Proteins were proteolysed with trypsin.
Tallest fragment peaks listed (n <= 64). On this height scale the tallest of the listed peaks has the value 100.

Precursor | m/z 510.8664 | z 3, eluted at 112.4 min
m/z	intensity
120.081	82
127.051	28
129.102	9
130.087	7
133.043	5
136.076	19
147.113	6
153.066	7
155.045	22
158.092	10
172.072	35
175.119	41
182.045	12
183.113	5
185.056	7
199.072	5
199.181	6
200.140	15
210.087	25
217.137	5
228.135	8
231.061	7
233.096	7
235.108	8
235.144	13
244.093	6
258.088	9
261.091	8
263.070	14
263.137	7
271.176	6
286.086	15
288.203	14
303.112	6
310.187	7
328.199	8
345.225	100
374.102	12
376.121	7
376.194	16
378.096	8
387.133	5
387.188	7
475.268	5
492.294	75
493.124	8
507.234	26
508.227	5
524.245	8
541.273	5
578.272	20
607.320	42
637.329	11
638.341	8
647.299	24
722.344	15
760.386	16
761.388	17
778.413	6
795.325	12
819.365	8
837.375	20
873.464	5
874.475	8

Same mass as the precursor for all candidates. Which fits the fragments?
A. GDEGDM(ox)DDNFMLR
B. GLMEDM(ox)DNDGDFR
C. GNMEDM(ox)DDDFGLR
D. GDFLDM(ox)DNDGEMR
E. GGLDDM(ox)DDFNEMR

Candidate C. Matched b and y ions per candidate: 2 for A, 1 for B, 9 for C, 1 for D and 2 for E.

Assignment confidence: very high, 98%
Peaks accounted for:
y_1	175.119
y_2	288.203
y_3	345.225
y_4	492.294
y_5	607.320
y_6	722.344
y_7	837.375
b_2	172.072
b_3	303.112
y_1-NH3	158.092
y_2-NH3	271.176
y_3-NH3	328.199
y_4-NH3	475.268
y_7-H2O	819.365
b_2-NH3	155.045
b_3-NH3	286.086
internal DD	231.061
internal ME-CO	233.096
internal ME	261.091
internal DM(ox)	263.070
internal DM(ox)D	378.096
internal DM(ox)DD	493.124
imm(F)	120.081
Probably mixed in: NLQGGALLINEQEK, 3+, precursor 509.61. Ions: y_1 147.113, b_2 228.135, b_6 541.273, y_5 647.299, y_6 760.386, y_7 873.464